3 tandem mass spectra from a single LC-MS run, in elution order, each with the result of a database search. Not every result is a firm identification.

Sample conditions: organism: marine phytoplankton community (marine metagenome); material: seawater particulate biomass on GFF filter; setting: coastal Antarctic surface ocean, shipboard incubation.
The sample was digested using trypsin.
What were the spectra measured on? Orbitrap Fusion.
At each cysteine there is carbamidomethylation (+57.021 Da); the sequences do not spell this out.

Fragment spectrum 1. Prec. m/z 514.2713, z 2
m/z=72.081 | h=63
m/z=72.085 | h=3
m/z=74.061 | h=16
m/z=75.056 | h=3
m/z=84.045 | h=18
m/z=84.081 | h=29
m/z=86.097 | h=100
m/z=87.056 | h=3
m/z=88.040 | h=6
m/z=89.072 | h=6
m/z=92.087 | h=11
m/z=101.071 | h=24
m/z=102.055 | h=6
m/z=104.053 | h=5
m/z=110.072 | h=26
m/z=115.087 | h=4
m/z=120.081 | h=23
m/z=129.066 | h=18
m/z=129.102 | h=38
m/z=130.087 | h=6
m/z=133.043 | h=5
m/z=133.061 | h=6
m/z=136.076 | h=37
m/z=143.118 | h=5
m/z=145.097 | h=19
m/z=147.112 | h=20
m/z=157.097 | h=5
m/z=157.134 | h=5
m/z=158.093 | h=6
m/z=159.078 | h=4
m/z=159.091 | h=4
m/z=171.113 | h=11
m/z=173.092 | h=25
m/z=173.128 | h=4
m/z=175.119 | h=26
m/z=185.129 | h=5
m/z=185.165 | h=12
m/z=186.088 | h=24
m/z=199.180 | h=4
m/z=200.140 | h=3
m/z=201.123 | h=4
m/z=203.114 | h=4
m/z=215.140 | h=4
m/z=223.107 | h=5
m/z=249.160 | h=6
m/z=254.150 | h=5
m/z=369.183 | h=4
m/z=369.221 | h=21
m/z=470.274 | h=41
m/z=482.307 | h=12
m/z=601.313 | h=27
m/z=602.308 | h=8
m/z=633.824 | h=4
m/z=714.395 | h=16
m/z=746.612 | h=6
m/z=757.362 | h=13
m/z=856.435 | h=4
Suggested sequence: GAGQIMPPTR
Match confidence: very likely, 90%
Marked peaks:
m/z=72.081 | h=63 | id=?
m/z=72.085 | h=3 | id=?
m/z=74.061 | h=16 | id=T immonium
m/z=75.056 | h=3 | id=?
m/z=84.045 | h=18 | id=Q-NH3 immonium
m/z=84.081 | h=29 | id=?
m/z=86.097 | h=100 | id=L/I immonium
m/z=87.056 | h=3 | id=?
m/z=88.040 | h=6 | id=?
m/z=89.072 | h=6 | id=?
m/z=92.087 | h=11 | id=?
m/z=101.071 | h=24 | id=a2
m/z=102.055 | h=6 | id=?
m/z=104.053 | h=5 | id=M immonium
m/z=110.072 | h=26 | id=?
m/z=115.087 | h=4 | id=?
m/z=120.081 | h=23 | id=?
m/z=129.066 | h=18 | id=b2
m/z=129.102 | h=38 | id=?
m/z=130.087 | h=6 | id=?
m/z=133.043 | h=5 | id=?
m/z=133.061 | h=6 | id=?
m/z=136.076 | h=37 | id=?
m/z=143.118 | h=5 | id=?
m/z=145.097 | h=19 | id=?
m/z=147.112 | h=20 | id=?
m/z=157.097 | h=5 | id=?
m/z=157.134 | h=5 | id=?
m/z=158.093 | h=6 | id=a3
m/z=159.078 | h=4 | id=?
m/z=159.091 | h=4 | id=?
m/z=171.113 | h=11 | id=?
m/z=173.092 | h=25 | id=?
m/z=173.128 | h=4 | id=?
m/z=175.119 | h=26 | id=y1
m/z=185.129 | h=5 | id=?
m/z=185.165 | h=12 | id=?
m/z=186.088 | h=24 | id=b3
m/z=199.180 | h=4 | id=?
m/z=200.140 | h=3 | id=?
m/z=201.123 | h=4 | id=?
m/z=203.114 | h=4 | id=?
m/z=215.140 | h=4 | id=?
m/z=223.107 | h=5 | id=?
m/z=249.160 | h=6 | id=?
m/z=254.150 | h=5 | id=?
m/z=369.183 | h=4 | id=?
m/z=369.221 | h=21 | id=?
m/z=470.274 | h=41 | id=y4
m/z=482.307 | h=12 | id=?
m/z=601.313 | h=27 | id=y5
m/z=602.308 | h=8 | id=?
m/z=633.824 | h=4 | id=?
m/z=714.395 | h=16 | id=y6
m/z=746.612 | h=6 | id=?
m/z=757.362 | h=13 | id=?
m/z=856.435 | h=4 | id=?

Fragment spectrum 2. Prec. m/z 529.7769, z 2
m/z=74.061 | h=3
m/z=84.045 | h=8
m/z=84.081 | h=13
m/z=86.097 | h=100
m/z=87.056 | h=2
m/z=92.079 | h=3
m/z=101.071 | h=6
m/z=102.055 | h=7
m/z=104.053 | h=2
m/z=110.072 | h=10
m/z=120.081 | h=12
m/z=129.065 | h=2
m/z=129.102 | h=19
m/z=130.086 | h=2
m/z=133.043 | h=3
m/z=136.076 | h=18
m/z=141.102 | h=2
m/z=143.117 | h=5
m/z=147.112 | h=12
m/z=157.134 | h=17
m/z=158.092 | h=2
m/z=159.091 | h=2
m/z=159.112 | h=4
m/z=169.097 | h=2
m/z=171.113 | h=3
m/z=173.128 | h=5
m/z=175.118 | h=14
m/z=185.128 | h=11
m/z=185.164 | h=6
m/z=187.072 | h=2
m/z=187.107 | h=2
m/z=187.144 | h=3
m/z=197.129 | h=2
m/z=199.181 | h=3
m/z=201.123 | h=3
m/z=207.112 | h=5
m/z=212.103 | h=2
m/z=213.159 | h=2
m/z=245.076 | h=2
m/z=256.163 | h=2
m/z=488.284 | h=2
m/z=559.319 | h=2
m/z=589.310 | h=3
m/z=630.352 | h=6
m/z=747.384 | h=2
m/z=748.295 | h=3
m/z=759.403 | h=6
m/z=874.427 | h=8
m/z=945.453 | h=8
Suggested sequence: LADEAAELAR
Match confidence: very likely, 95%
Marked peaks:
m/z=74.061 | h=3 | id=?
m/z=84.045 | h=8 | id=E-H2O immonium
m/z=84.081 | h=13 | id=?
m/z=86.097 | h=100 | id=L/I immonium
m/z=87.056 | h=2 | id=?
m/z=92.079 | h=3 | id=?
m/z=101.071 | h=6 | id=?
m/z=102.055 | h=7 | id=E immonium
m/z=104.053 | h=2 | id=?
m/z=110.072 | h=10 | id=?
m/z=120.081 | h=12 | id=?
m/z=129.065 | h=2 | id=?
m/z=129.102 | h=19 | id=?
m/z=130.086 | h=2 | id=?
m/z=133.043 | h=3 | id=?
m/z=136.076 | h=18 | id=?
m/z=141.102 | h=2 | id=?
m/z=143.117 | h=5 | id=?
m/z=147.112 | h=12 | id=?
m/z=157.134 | h=17 | id=a2
m/z=158.092 | h=2 | id=y1-NH3
m/z=159.091 | h=2 | id=?
m/z=159.112 | h=4 | id=?
m/z=169.097 | h=2 | id=?
m/z=171.113 | h=3 | id=?
m/z=173.128 | h=5 | id=?
m/z=175.118 | h=14 | id=y1
m/z=185.128 | h=11 | id=b2
m/z=185.164 | h=6 | id=?
m/z=187.072 | h=2 | id=AD internal
m/z=187.107 | h=2 | id=?
m/z=187.144 | h=3 | id=?
m/z=197.129 | h=2 | id=?
m/z=199.181 | h=3 | id=?
m/z=201.123 | h=3 | id=?
m/z=207.112 | h=5 | id=?
m/z=212.103 | h=2 | id=?
m/z=213.159 | h=2 | id=?
m/z=245.076 | h=2 | id=DE internal
m/z=256.163 | h=2 | id=?
m/z=488.284 | h=2 | id=y4
m/z=559.319 | h=2 | id=y5
m/z=589.310 | h=3 | id=?
m/z=630.352 | h=6 | id=y6
m/z=747.384 | h=2 | id=?
m/z=748.295 | h=3 | id=?
m/z=759.403 | h=6 | id=y7
m/z=874.427 | h=8 | id=y8
m/z=945.453 | h=8 | id=y9

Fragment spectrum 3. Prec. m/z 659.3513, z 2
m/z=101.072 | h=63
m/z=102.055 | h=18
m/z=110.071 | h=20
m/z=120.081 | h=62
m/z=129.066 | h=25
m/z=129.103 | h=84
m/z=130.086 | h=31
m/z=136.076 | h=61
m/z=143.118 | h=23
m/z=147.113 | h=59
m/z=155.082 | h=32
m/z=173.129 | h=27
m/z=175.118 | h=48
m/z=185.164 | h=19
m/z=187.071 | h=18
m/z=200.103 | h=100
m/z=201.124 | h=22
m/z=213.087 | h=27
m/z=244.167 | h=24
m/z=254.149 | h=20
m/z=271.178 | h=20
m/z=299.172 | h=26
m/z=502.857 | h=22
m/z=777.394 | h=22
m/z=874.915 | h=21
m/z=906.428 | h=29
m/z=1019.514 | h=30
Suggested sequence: no confident match